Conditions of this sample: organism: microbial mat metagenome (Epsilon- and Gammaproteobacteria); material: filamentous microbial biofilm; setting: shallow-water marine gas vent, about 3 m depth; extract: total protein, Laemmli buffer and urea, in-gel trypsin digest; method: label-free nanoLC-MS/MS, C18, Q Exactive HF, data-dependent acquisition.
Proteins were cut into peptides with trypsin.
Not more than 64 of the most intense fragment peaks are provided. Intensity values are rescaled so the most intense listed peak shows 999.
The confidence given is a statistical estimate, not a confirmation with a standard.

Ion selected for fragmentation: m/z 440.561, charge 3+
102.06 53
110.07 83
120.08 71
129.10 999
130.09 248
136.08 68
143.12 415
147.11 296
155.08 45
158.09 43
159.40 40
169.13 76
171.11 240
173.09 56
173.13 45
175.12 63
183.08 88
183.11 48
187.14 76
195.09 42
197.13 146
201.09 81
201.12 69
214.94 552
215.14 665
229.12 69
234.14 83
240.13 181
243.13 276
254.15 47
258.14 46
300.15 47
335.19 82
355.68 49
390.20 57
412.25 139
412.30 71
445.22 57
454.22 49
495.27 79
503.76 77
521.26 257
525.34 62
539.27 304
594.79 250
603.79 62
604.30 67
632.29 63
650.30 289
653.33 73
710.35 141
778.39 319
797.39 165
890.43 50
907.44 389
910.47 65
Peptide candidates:
1. IEAVQ[Deamidated]KEGETSK	99%
Modifications: deamidation on Q5; Molecular formula: C55H94N14O23; Monoisotopic mass: 1318.6616 Da; Intensity explained: 70%; Order not fixed by the main ion series: G8-E9
Fragment matches: 129.10 y1-H2O | 215.14 a2 | 143.12 internal-AV-CO | 907.44 y8 | 778.39 y7 | 539.27 y10++ | 147.11 y1 | 650.30 y6 | 243.13 b2 | 521.26 y5 | 594.79 y11-H2O++ | 130.09 y1-NH3 | 171.11 internal-AV | 183.08 internal-EA-H2O | 234.14 y2 | 335.19 y3 | 201.09 internal-EA | 503.76 y9++ | 201.12 internal-VQ[Deamidated]-CO | 229.12 internal-VQ[Deamidated] | 604.30 y11++ isotope | 632.29 y6-H2O | 603.79 y11++ | 445.22 y8-H2O++ | 173.09 internal-EA-CO | 102.06 Imm-E | 454.22 y8++ | 300.15 internal-EAV | 258.14 internal-Q[Deamidated]K